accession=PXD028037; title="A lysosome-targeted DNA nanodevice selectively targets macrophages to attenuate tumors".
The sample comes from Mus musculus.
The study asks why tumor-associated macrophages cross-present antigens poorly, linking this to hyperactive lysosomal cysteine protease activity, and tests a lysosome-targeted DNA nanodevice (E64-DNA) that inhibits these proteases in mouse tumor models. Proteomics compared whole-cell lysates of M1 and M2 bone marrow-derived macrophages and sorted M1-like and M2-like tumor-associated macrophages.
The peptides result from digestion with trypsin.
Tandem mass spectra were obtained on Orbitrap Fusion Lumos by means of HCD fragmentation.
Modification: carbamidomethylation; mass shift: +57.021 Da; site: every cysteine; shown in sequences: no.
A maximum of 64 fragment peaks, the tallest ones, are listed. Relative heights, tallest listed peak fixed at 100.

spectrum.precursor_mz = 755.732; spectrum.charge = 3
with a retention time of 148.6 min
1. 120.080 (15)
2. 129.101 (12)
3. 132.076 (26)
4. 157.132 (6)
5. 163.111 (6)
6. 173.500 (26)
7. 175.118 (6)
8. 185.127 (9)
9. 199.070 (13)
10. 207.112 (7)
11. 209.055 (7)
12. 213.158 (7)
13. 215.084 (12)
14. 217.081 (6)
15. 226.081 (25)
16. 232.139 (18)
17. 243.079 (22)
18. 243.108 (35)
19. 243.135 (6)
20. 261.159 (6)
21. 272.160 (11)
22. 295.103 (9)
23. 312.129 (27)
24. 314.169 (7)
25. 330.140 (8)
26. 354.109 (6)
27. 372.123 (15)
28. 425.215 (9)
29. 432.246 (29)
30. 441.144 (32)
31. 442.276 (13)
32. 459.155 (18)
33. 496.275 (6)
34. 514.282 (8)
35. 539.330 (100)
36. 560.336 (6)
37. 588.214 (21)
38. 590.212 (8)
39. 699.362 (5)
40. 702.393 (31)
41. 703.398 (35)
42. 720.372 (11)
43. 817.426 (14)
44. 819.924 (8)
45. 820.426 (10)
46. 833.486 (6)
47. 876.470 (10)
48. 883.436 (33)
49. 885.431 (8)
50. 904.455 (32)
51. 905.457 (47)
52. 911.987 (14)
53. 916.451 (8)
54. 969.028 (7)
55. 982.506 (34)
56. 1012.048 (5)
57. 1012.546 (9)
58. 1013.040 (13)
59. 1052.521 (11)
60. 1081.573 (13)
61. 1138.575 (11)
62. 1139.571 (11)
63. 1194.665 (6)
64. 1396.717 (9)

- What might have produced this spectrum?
  NQSIAIELSDLVVYCKPTSK, confident

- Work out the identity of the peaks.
  y1-18 = 129.101 | b2-17 = 226.081 | b2 = 243.108 | y5-17^2 = 272.160 | b3-18 = 312.129 | internal AIE = 314.169 | b3 = 330.140 | b4-18 = 425.215 | y4 = 432.246 | y5 = 560.336 | y6 = 720.372 | y14^2 = 819.924 | y14^2 isotope = 820.426 | y15^2 = 876.470 | y7 = 883.436 | y16^2 = 911.987 | y8 = 982.506 | y18^2 = 1012.048 | y18^2 isotope = 1012.546 | y18^2 2nd isotope = 1013.040 | y9 = 1081.573 | y10 = 1194.665 | y12 = 1396.717

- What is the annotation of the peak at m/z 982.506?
  m/z 982.506 is y8: the last 8 residues (VYCKPTSK), charge 1+.

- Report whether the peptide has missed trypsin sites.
  None were missed.

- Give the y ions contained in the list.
  y4, y5, y6, y7, y8, y9, y10, y12, y14, y15, y16 and y18.

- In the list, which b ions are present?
  b2 and b3.